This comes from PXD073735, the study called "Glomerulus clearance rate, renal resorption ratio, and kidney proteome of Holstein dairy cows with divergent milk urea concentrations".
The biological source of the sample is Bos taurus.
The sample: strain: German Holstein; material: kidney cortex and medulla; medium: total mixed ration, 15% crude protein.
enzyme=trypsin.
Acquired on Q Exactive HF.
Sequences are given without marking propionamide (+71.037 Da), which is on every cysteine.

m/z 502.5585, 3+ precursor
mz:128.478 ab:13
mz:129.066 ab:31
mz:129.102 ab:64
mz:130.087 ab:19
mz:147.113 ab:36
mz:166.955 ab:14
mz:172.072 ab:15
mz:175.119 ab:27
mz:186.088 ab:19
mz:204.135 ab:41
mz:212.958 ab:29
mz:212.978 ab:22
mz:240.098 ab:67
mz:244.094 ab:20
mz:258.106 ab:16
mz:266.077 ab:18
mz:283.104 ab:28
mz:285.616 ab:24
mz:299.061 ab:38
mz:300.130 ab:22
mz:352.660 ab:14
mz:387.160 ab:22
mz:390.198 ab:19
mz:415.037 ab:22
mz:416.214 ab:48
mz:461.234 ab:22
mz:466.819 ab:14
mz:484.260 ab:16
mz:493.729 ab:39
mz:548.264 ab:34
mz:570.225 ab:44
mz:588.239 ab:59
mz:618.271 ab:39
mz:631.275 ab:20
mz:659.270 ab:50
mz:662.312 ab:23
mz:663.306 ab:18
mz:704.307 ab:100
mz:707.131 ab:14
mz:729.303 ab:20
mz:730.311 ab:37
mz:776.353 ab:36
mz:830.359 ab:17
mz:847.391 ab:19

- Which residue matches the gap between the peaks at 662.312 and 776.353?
  Between the peaks lies a gap of 114.041, matching asparagine (N), for which the residue mass is 114.043.

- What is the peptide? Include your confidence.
  RDDNSAANNSANEK
Confidence: confident

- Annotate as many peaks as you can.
  - 147.11: y1
- 390.20: y3
- 461.23: y4
- 548.26: y5
- 662.31: y6
- 776.35: y7
- 847.39: y8
- 387.16: b3
- 588.24: b5
- 659.27: b6
- 730.31: b7
- 129.10: y1-H2O
- 130.09: y1-NH3
- 830.36: y8-NH3
- 570.23: b5-H2O
- 285.62: b5-H2O^2
- 300.13: int(ANN)

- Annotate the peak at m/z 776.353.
  Peak m/z 776.353 -> y7: the last 7 residues (NNSANEK), charge 1+.